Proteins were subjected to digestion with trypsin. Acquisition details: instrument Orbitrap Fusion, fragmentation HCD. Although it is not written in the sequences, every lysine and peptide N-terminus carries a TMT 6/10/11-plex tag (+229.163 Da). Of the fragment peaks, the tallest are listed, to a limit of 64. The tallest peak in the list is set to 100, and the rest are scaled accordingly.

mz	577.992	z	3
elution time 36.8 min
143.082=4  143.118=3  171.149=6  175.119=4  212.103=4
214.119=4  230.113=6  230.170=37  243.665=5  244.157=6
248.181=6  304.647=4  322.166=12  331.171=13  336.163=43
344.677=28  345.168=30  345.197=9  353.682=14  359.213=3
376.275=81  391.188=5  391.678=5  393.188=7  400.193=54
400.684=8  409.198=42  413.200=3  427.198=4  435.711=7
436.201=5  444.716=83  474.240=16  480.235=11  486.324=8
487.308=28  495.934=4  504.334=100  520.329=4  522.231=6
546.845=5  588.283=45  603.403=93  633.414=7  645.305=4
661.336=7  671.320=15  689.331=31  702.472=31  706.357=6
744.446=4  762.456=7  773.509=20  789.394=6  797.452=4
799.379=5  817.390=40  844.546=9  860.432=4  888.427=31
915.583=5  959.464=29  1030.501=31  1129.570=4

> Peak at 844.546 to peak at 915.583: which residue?
Gap: 71.037 | Match: alanine (A) | Residue mass: 71.037

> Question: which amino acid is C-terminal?
K = lysine.

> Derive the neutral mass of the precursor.
Computed: 1730.954 Da. Method: (m/z − 1.00728) × 3.

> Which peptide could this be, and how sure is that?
{"DENTQAAAVVQK": "very strong, 99%"}

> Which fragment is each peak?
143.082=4[internal-AA]  143.118=3[none]  171.149=6[none]  175.119=4[none]  212.103=4[internal-TQ-H2O]
214.119=4[internal-AAA]  230.113=6[internal-TQ]  230.170=37[intact tag]  243.665=5[none]  244.157=6[y2-NH3++]
248.181=6[none]  304.647=4[none]  322.166=12[none]  331.171=13[none]  336.163=43[none]
344.677=28[none]  345.168=30[none]  345.197=9[b1]  353.682=14[none]  359.213=3[none]
376.275=81[y1]  391.188=5[none]  391.678=5[none]  393.188=7[none]  400.193=54[none]
400.684=8[none]  409.198=42[none]  413.200=3[none]  427.198=4[none]  435.711=7[none]
436.201=5[none]  444.716=83[none]  474.240=16[b2]  480.235=11[none]  486.324=8[y2-H2O]
487.308=28[y2-NH3]  495.934=4[none]  504.334=100[y2]  520.329=4[none]  522.231=6[none]
546.845=5[none]  588.283=45[b3]  603.403=93[y3]  633.414=7[none]  645.305=4[none]
661.336=7[a4]  671.320=15[b4-H2O]  689.331=31[b4]  702.472=31[y4]  706.357=6[none]
744.446=4[none]  762.456=7[none]  773.509=20[y5]  789.394=6[a5]  797.452=4[none]
799.379=5[b5-H2O]  817.390=40[b5]  844.546=9[y6]  860.432=4[a6]  888.427=31[b6]
915.583=5[y7]  959.464=29[b7]  1030.501=31[b8]  1129.570=4[b9]

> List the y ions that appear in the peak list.
y1, y2, y3, y4, y5, y6 and y7.

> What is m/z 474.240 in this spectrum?
The signal at m/z 474.240 corresponds to b2, namely the first 2 residues (DE), charge 1+.

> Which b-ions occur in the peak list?
b1, b2, b3, b4, b5, b6, b7, b8 and b9.

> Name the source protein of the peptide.
E3 ubiquitin-protein ligase lubel (LUBEL, Q8IPJ3), residues 668 to 679.